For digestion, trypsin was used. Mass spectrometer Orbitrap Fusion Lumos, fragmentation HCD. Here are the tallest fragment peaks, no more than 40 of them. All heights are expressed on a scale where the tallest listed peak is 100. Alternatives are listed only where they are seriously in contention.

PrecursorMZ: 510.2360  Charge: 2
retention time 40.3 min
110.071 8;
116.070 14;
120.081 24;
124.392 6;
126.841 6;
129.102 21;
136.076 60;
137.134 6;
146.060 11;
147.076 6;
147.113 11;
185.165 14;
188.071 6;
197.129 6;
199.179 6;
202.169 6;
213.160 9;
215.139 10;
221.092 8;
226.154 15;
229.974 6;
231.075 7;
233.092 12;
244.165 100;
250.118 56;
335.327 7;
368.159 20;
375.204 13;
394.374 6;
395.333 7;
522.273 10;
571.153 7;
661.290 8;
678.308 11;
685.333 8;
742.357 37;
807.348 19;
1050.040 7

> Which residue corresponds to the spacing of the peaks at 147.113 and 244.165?
The two peaks differ by 97.052; this matches proline (P), residue mass 97.053.

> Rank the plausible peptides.
NYGYFMPK (confidence 99%)

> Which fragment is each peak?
{"y2": 244.165, "immonium Y": 136.076, "a2": 250.118, "y6": 742.357, "immonium F": 120.081, "y1-H2O": 129.102, "internal GYF": 368.159, "y2-H2O": 226.154, "y3": 375.204, "y1": 147.113, "y4": 522.273, "y5": 685.333, "internal YG": 221.092}

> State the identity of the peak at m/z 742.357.
mz=742.357; ion=y6; description=the last 6 residues (GYFMPK), charge 1+

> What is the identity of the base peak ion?
m/z 244.165: y2, the last 2 residues (PK), charge 1+.

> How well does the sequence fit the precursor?
By calculation the m/z is 510.2364, which means an error of -0.8 ppm.

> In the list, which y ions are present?
y1, y2, y3, y4, y5 and y6.